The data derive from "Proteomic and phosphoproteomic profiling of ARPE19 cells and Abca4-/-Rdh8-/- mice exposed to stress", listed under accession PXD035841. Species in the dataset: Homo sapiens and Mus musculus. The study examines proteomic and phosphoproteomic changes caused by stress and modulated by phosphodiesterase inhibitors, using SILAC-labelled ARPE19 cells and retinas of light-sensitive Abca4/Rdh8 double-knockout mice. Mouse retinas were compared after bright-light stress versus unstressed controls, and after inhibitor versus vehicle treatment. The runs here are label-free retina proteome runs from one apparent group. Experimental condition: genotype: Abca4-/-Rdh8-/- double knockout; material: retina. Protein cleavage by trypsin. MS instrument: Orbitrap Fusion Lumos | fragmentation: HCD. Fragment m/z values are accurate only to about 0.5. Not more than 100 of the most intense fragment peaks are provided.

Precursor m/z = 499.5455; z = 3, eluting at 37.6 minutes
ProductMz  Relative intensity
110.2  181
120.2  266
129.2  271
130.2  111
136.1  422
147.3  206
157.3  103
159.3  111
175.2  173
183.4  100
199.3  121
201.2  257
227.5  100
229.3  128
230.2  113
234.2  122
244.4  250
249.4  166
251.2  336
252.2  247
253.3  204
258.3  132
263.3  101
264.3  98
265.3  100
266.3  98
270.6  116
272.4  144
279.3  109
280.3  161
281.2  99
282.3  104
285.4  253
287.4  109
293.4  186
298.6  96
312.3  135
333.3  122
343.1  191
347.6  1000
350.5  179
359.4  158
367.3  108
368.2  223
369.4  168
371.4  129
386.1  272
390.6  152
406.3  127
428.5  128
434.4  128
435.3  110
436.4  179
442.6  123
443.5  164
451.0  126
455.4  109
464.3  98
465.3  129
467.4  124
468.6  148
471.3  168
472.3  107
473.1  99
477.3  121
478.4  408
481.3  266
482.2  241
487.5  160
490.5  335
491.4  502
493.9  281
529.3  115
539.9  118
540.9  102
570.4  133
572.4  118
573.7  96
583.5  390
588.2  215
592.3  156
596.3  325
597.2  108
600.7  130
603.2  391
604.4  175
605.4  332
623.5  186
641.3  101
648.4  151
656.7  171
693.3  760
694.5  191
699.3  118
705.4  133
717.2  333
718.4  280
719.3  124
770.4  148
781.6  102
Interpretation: HFTDSESPC[+57.0215]FNR
Confidence: firm, 99%
Formula: C63H89N19O22S
Calculated monoisotopic mass: 1495.6150 Da
Error: -0.2 ppm
Matched intensity: 17%
Cleavages seen: 7 of 11
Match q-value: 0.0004
From protein: E3 ubiquitin-protein ligase RNF14 (Rnf14, Q9JI90)
Species: Mus musculus
Measured neutral mass: 1495.615 Da
Peak identities: imm F = 120.2, y1 = 175.2, b4++ = 251.2, b6++ = 359.4, b3 = 386.1, y7++ = 455.4, b5 = 588.2, y4 = 596.3, y4 M+1 = 597.2, y5 = 693.3, y5 M+1 = 694.5, b6 = 717.2